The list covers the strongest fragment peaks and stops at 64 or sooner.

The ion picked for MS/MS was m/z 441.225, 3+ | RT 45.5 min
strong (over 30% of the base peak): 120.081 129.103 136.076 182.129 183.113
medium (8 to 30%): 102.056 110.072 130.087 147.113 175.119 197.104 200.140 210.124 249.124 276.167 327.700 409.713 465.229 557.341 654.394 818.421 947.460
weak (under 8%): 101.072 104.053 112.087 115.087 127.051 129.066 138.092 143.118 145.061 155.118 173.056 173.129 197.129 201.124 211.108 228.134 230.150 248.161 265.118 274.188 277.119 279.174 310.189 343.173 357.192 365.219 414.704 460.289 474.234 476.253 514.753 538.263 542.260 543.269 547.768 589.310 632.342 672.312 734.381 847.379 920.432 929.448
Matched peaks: y1 +K (147.113) | y2 +T (248.161) | y4 +PM (476.253) | y7 +GER (818.421) | y7++ (409.713) | y8 +E (947.460) | y8++ (474.234) | y9++ +F (547.768) | b2 +QV (228.134) | y1-H2O (129.103) | y1-NH3 (130.087) | y2-H2O (230.150) | y8-H2O (929.448) | y8-H2O++ (465.229) | b2-H2O (210.124) | b2-NH3 (211.108) | b3-H2O (357.192) | b7-H2O++ (414.704) | a1 (101.072) | a2 (200.140) | internal FE-CO (249.124) | internal FE (277.119) | internal GER (343.173) | immonium E (102.056) | immonium M (104.053) | immonium R-NH3 (112.087) | immonium F (120.081)
Candidates: {"QVFEGERPMTK": 0.99}
Molecular formula: C57H92N16O18S
Intensity explained: 55%
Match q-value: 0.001
Neutral mass: 1320.653 Da
Order taken from the database: Q1-V2, G5-R7, P8-M9

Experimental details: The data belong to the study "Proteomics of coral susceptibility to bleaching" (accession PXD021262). Coral tissue and skeleton crushed, sonicated in 6 M urea, reduced (TCEP), alkylated (IAA), trypsin digested, C18 desalted with PRTC standard; 90 min 5–35% acetonitrile gradient on 40 cm C18 column, Q Exactive HF, DDA. Conditions of this sample: organism: Montipora capitata; material: coral tissue and skeletal matrix. The digestion used trypsin. Fragmented using HCD.